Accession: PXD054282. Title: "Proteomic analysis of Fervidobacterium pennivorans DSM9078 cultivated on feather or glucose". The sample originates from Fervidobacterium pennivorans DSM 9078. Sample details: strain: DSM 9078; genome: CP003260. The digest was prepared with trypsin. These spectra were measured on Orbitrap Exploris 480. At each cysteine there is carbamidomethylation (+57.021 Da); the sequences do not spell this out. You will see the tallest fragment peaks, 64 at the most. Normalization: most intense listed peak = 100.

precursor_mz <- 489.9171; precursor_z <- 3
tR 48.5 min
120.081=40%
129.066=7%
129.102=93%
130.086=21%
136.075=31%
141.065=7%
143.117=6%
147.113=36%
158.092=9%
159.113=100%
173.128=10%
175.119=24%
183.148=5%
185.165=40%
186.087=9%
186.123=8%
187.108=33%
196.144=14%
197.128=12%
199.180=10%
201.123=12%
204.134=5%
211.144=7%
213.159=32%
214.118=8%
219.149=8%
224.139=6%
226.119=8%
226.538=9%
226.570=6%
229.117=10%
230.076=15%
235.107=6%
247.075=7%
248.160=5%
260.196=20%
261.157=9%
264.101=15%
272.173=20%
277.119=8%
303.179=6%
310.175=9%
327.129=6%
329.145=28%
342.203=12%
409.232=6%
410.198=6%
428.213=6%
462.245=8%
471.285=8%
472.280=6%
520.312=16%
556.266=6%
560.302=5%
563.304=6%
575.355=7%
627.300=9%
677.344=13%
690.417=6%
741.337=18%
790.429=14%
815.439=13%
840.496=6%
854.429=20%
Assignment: SVVNDVLNAM[+15.9949]HPR - 0.99
Molecular formula: C61H102N20O20S
Share of listed intensity explained: 32%
Cleavages seen: 8 of 12
Protein's organism: Fervidobacterium pennivorans
Residues the ladder does not order: S1-V2, V3-V6
Ion assignments: 158.09 -> y1-NH3, 159.11 -> a2, 175.12 -> y1, 187.11 -> b2, 272.17 -> y2, 329.15 -> internal-VND, 409.23 -> y3, 428.21 -> internal-VVND, 556.27 -> y4, 563.30 -> y5-CH4SO, 627.30 -> y5, 677.34 -> y6-CH4SO, 741.34 -> y6, 790.43 -> y7-CH4SO, 854.43 -> y7